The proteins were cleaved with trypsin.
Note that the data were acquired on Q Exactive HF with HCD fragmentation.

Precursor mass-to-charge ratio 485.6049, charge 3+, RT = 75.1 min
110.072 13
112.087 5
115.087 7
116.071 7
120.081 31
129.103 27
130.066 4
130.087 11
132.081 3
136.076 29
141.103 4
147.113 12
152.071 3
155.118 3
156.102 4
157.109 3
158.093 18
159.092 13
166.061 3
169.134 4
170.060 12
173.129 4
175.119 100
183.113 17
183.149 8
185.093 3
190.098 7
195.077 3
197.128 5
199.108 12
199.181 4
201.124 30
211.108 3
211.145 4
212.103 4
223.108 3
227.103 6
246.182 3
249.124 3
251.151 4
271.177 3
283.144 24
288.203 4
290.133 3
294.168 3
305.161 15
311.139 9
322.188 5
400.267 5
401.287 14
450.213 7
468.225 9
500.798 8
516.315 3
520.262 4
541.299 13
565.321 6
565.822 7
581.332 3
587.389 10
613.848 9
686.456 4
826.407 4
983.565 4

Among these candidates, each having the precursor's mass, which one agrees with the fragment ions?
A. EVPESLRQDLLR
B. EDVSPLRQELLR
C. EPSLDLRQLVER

Select A (EVPESLRQDLLR). Matching b and y ions: 7 for A, 3 for B and 3 for C.

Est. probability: 0.99
Interpreted peaks: y1 (175.119), y2 (288.203), y3 (401.287), y4 (516.315), y8^2 (500.798), y9^2 (565.321), y10^2 (613.848), y1-H2O (157.109), y1-NH3 (158.093), y2-NH3 (271.177), y8-NH3 (983.565), b2-H2O (211.108), a2 (201.124), Imm-R-NH3 (112.087), y9^2 13C (565.822)